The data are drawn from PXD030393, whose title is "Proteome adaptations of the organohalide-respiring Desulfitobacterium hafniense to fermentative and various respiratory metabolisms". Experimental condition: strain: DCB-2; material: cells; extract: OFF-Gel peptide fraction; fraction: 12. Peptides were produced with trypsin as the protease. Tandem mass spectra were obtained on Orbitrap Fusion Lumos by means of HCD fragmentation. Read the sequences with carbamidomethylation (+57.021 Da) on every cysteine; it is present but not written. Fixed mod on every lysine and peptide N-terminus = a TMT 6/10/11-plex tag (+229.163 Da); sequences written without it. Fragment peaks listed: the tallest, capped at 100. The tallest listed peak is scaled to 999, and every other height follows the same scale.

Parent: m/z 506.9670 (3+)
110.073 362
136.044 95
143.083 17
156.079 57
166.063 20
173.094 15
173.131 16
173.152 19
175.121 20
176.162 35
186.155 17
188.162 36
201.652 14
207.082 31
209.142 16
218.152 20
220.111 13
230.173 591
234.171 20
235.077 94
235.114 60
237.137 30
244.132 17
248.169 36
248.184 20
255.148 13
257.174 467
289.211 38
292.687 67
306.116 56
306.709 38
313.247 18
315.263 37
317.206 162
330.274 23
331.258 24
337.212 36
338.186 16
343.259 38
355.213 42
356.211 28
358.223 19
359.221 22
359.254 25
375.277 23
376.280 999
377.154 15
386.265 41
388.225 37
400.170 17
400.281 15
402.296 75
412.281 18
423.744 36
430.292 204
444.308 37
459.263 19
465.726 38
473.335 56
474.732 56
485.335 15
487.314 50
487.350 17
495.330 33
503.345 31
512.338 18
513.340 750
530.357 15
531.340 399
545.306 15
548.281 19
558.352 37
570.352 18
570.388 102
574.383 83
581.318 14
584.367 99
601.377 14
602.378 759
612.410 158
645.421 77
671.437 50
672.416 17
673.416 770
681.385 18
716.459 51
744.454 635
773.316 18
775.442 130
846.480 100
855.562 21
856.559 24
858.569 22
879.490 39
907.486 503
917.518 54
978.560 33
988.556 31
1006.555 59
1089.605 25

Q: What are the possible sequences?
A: SITAAAM[+31.9898]VHK
Confidence in the match: good

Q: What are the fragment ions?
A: imm(H) (110.073), internal AA (143.083), internal TA (173.094), internal AM[+31.9898]-CO (207.082), internal VH-CO (209.142), tag ion (230.173), internal AM[+31.9898] (235.077), internal VH (237.137), internal TAA (244.132), y2++ (257.174), a1+ (289.211), internal AAM[+31.9898] (306.116), y3++ (306.709), b1+ (317.206), y1-NH3+ (359.254), y1+ (376.280), internal AAAM[+31.9898] (377.154), y4++ (388.225), internal M[+31.9898]VH (400.170), a2+ (402.296), b2-H2O+ (412.281), y5++ (423.744), b2+ (430.292), y6++ (459.263), y2-H2O+ (495.330), a3+ (503.345), y2+ (513.340), b3+ (531.340), y8++ (545.306), a4+ (574.383), b4-H2O+ (584.367), b4+ (602.378), y3+ (612.410), a5+ (645.421), b5+ (673.416), a6+ (716.459), b6+ (744.454), y4+ (775.442), y5+ (846.480), a7+ (879.490), b7+ (907.486), y6+ (917.518), a8+ (978.560), y7+ (988.556), b8+ (1006.555), y8+ (1089.605)

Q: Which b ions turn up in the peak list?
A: b1, b2, b3, b4, b5, b6, b7 and b8.